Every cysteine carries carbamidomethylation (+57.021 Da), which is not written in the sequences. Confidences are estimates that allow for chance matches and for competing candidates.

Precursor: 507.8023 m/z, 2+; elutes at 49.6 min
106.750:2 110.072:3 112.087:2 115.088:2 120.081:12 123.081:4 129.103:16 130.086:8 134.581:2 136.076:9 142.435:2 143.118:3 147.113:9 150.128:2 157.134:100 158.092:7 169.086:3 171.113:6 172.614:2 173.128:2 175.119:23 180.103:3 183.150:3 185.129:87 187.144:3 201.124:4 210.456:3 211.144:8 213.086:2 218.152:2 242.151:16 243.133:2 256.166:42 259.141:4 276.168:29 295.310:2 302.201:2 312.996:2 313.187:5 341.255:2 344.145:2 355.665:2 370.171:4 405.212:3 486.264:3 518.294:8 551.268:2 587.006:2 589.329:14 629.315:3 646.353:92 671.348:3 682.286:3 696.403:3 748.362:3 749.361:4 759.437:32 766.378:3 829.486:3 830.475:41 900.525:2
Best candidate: ALAIGALETR
Assignment confidence: near certain
Lower-ranked matches: none close
PTMs: none; Error: +3.1 ppm; Share of listed intensity explained: 77%; Backbone bonds with an ion: 8 of 9; Protein: Dihydrolipoamide acetyltransferase component of pyruvate dehydrogenase complex (DHLTA_1, B7FP61); Specificity: one end was not made by the enzyme
Identified fragments:
  112.087 imm. R-NH3
  143.118 int(IG-CO)
  157.134 a2
  158.092 y1-NH3
  171.113 int(IG)
  175.119 y1
  185.129 b2
  242.151 int(AIG)
  243.133 int(LE)
  256.166 b3
  259.141 y2-NH3
  276.168 y2
  313.187 int(AIGA)
  405.212 y3
  518.294 y4
  589.329 y5
  646.353 y6
  759.437 y7
  830.475 y8

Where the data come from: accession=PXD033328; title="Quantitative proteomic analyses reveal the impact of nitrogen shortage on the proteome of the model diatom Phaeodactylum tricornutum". The sample originates from Phaeodactylum tricornutum. The sample: strain: Pt1 CCMP2561; material: cells; time: 7 days. The sample was digested using trypsin. Spectra were acquired by HCD fragmentation; the instrument was Q Exactive HF.